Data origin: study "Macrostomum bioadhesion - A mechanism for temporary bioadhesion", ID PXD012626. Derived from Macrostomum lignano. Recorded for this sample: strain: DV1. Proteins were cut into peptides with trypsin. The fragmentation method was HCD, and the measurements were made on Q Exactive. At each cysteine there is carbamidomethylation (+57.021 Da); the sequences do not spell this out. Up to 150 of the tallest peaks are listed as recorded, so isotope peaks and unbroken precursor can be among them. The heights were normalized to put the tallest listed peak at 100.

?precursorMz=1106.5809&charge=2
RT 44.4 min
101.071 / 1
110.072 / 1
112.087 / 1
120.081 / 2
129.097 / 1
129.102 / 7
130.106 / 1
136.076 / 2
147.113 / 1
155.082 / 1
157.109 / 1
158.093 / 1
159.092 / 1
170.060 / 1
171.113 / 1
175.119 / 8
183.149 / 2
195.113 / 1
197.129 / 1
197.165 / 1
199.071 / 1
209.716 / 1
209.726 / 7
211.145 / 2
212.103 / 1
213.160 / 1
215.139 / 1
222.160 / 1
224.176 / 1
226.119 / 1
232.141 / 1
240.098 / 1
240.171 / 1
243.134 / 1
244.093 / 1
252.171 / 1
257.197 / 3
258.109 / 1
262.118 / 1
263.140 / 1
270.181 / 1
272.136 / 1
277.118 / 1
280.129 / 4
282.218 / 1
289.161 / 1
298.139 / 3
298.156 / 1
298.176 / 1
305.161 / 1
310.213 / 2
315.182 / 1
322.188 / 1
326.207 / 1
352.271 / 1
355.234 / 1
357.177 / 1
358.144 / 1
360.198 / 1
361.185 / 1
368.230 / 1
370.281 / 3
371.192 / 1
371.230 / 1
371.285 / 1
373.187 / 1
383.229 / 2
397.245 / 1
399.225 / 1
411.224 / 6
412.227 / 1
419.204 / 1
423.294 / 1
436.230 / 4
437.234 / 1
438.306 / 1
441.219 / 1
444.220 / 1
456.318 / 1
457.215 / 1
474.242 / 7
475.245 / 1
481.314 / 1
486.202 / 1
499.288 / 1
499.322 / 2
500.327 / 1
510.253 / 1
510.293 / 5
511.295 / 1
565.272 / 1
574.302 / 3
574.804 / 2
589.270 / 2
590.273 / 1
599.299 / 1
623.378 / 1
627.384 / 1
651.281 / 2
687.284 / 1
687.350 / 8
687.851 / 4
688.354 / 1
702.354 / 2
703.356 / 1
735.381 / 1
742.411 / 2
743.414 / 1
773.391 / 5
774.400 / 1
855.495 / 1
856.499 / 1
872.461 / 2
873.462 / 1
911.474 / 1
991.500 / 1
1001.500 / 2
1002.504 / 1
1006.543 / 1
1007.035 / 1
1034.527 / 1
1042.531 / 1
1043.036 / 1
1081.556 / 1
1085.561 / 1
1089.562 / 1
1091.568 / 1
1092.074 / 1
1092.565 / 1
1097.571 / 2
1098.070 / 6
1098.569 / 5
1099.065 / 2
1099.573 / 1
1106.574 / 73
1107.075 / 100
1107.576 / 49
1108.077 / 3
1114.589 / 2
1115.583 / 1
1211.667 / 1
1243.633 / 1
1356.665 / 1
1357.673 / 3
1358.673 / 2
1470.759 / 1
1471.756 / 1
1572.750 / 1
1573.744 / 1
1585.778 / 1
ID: KKLEQDINELEVALDNANR
ID confidence: 99%
Monoisotopic mass: 2211.1495 Da; Bond coverage: 18 of 18
Fragment ions: 101.071 is immonium Q; 112.087 is immonium R-NH3; 157.109 is y1-H2O; 158.093 is y1-NH3; 175.119 is y1; 240.171 is b2-NH3; 257.197 is b2; 272.136 is y2-NH3; 289.161 is y2; 352.271 is b3-H2O; 357.177 is int QDI; 360.198 is y3; 370.281 is b3; 371.192 is int LEQ; 371.230 is int KLE; 371.285 is b3 isotope; 399.225 is int VALD; 457.215 is y4-NH3; 474.242 is y4; 475.245 is y4 isotope; 481.314 is b4-H2O; 499.288 is int KLEQ; 499.322 is b4; 500.327 is b4 isotope; 589.270 is y5; 590.273 is y5 isotope; 627.384 is b5; 702.354 is y6; 703.356 is y6 isotope; 742.411 is b6; 743.414 is b6 isotope; 773.391 is y7; 774.400 is y7 isotope; 855.495 is b7; 856.499 is b7 isotope; 872.461 is y8; 873.462 is y8 isotope; 1001.500 is y9; 1002.504 is y9 isotope; 1042.531 is y18 2+; 1043.036 is y18 2+ isotope; 1081.556 is b9-NH3; 1097.571 is precursor-H2O 2+; 1098.070 is precursor-NH3 2+; 1098.569 is precursor-NH3 2+ isotope; 1099.065 is precursor-NH3 2+ 2nd isotope; 1099.573 is precursor-NH3 2+ 3rd isotope; 1114.589 is y10; 1115.583 is y10 isotope; 1211.667 is b10; 1243.633 is y11; 1357.673 is y12; 1358.673 is y12 isotope; 1470.759 is y13; 1471.756 is y13 isotope; 1585.778 is y14